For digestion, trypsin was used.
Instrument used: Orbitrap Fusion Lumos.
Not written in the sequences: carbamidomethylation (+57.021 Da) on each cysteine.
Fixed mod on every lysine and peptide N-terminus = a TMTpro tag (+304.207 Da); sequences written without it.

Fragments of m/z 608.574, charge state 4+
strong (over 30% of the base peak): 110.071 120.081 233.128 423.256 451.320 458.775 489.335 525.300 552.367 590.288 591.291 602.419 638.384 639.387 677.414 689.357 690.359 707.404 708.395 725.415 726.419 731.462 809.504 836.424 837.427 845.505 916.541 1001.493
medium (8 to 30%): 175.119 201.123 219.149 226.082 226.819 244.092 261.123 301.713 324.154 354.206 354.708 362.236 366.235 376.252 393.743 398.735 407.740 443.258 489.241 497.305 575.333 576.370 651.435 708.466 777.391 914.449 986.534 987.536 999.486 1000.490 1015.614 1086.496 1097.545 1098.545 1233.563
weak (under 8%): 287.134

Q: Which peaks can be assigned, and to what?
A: 175.119 y1, 575.333 y5, 690.359 y6, 777.391 y7, 914.449 y8, 1086.496 y10, 1233.563 y11, 576.370 b3, 677.414 b4, 407.740 b5++, 443.258 b6++, 398.735 b5-H2O++, 110.071 Imm-H, 120.081 Imm-F

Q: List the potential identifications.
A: TVATHALSIFGDHSDVMAVR [0.99]
Probably mixed in: GYLSPYFVTNAER, 3+, precursor 607.66. Ions: 489.241 y4, 525.300 b2, 590.288 y5, 638.384 b3, 689.357 y6, 725.415 b4, 836.424 y7, 999.486 y8